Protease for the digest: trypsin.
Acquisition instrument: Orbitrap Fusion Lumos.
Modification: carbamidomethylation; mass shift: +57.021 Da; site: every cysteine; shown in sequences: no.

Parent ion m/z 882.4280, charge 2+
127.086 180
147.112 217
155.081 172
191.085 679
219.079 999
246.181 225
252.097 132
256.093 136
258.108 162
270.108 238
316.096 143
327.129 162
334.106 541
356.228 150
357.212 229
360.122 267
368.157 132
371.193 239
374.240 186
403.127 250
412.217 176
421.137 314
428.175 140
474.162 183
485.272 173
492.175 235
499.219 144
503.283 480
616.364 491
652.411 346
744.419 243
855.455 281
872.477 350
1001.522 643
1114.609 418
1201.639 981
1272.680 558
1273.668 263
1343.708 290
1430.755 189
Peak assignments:
  147.112 y_1 +K
  246.181 y_2 +V
  374.240 y_3 +Q
  503.283 y_4 +E
  616.364 y_5 +L
  744.419 y_6 +Q
  872.477 y_7 +Q
  1001.522 y_8 +E
  1114.609 y_9 +L
  1201.639 y_10 +S
  1272.680 y_11 +A
  1343.708 y_12 +A
  1430.755 y_13 +S
  219.079 b_2 +M[Oxidation]A
  334.106 b_3 +D
  421.137 b_4 +S
  492.175 b_5 +A
  356.228 y_3-H2O
  357.212 y_3-NH3
  485.272 y_4-H2O
  855.455 y_7-NH3
  155.081 b_2-CH4SO
  270.108 b_3-CH4SO
  316.096 b_3-H2O
  403.127 b_4-H2O
  428.175 b_5-CH4SO
  474.162 b_5-H2O
  191.085 a_2
  258.108 EQ internal
  371.193 LEQ internal
Peptide: M[Oxidation]ADSAASLEQQLEQVK, confident
Theoretical neutral mass: 1762.8407 Da | Precursor error: +0.4 ppm | Backbone bonds with an ion: 14 of 15 | Measured neutral mass: 1762.841 Da | Order taken from the database: M1-A2